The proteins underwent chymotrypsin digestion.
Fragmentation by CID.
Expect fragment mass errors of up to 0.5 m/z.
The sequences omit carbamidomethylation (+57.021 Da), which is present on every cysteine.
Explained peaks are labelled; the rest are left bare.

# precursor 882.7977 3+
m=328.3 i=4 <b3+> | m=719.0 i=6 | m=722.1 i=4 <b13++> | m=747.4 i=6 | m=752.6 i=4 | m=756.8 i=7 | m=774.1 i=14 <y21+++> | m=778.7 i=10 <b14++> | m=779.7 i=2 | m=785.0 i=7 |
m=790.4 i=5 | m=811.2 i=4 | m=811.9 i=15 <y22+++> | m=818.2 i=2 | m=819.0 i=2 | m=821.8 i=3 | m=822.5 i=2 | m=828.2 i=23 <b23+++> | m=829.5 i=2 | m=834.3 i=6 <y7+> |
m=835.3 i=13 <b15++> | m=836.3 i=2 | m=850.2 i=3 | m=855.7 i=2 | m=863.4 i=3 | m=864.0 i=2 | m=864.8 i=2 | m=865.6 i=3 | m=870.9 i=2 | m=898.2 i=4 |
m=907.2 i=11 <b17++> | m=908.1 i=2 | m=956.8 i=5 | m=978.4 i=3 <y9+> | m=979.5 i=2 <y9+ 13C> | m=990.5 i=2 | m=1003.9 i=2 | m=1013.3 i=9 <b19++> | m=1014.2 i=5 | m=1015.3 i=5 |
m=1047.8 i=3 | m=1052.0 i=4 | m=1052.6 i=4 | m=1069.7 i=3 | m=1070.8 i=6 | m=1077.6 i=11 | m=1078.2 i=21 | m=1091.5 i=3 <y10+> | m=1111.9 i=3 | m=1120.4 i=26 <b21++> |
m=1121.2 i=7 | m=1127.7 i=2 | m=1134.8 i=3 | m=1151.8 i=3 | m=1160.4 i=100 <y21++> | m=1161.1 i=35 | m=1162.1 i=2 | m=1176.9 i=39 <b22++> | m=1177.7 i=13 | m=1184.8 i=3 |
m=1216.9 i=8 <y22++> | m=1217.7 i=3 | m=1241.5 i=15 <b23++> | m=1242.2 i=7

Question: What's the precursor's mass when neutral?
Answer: That works out to 2645.371 Da: (m/z − 1.00728) × 3.

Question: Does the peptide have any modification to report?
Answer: Negative.

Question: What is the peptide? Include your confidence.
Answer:
#1 DVIPTDIHQRAPVILGSPDDVLEF 99%

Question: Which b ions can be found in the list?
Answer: b3, b13, b14, b15, b17, b19, b21, b22 and b23.